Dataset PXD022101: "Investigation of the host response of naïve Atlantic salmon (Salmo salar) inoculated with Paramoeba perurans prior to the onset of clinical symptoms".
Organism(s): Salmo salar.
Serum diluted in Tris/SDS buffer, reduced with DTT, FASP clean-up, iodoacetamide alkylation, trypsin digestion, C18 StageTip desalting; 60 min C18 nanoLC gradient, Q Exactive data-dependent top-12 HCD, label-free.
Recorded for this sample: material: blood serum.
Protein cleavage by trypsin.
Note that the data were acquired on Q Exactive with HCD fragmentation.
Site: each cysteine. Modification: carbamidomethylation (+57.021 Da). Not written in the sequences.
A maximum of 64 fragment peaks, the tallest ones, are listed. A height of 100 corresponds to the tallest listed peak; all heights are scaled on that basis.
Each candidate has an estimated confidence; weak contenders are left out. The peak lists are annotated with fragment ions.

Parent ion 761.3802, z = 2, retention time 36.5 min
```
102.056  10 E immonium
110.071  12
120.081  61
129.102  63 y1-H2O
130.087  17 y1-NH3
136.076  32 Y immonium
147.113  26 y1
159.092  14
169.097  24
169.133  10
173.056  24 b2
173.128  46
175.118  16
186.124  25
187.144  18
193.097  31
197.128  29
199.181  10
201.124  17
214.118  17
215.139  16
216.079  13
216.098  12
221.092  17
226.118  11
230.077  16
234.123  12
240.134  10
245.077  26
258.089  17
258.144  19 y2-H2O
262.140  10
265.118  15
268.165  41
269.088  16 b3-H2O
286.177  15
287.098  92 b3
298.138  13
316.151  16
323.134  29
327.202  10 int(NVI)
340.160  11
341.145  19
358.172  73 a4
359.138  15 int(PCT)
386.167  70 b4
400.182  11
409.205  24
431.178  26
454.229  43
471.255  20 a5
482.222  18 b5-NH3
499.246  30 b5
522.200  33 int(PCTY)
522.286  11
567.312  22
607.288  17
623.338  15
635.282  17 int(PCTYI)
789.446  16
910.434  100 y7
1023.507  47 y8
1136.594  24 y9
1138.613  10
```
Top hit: GDNVILPCTYIEK (fairly high)
Modified residues: only the fixed ones
Molecular formula: C67H108N16O22S
Precursor error: -5.7 ppm
Species: Salmo salar
Neutral mass: 1520.746 Da
Order not shown by the fragments: G1-D2, P7-E12